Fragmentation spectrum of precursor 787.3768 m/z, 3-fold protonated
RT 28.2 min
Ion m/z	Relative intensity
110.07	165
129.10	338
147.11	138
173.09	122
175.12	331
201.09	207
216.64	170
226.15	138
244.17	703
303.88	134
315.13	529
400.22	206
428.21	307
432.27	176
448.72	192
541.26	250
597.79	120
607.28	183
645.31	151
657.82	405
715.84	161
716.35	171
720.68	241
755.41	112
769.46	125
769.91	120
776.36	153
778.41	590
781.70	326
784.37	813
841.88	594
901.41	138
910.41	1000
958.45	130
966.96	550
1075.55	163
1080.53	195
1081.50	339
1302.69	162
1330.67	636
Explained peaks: 110.07 [immonium H], 173.09 [a2], 175.12 [y1], 201.09 [b2], 216.64 [y3^2], 315.13 [b3], 400.22 [a4], 428.21 [b4], 432.27 [y3], 448.72 [y6^2], 715.84 [y11^2], 716.35 [y5-NH3], 720.68 [y17^3], 776.36 [b7-NH3], 781.70 [precursor-NH3^3], 784.37 [y12^2], 841.88 [y13^2], 901.41 [y14-H2O^2], 910.41 [y14^2], 958.45 [y15-NH3^2], 966.96 [y15^2], 1080.53 [y17^2]
Sequence: AENLLHDHYGGKEYWDTRR
Assignment confidence: confident, 99%
Runners-up: none close
Calculated mass: 2359.1094 Da
Matched intensity: 59%
Bonds covered: 10 of 18
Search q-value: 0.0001
From protein: GDP-fucose protein O-fucosyltransferase 2 (POFUT2, Q9Y2G5)
Protein positions: 220-238
Observed mass: 2359.109 Da
Residues the ladder does not order: A1-E2, Y9-E13, Y14-D16, T17-R18

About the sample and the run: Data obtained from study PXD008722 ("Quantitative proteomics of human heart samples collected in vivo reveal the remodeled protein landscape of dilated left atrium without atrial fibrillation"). Material from Homo sapiens was analysed. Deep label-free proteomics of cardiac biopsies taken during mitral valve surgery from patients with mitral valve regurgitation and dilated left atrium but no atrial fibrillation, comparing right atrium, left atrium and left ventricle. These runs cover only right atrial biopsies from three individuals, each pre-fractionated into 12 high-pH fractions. Experimental condition: material: right atrium biopsy; clinical group: mitral valve regurgitation; fraction: 2. The enzyme used for digestion was trypsin. Instrument used: Q Exactive. Fragmentation used: HCD.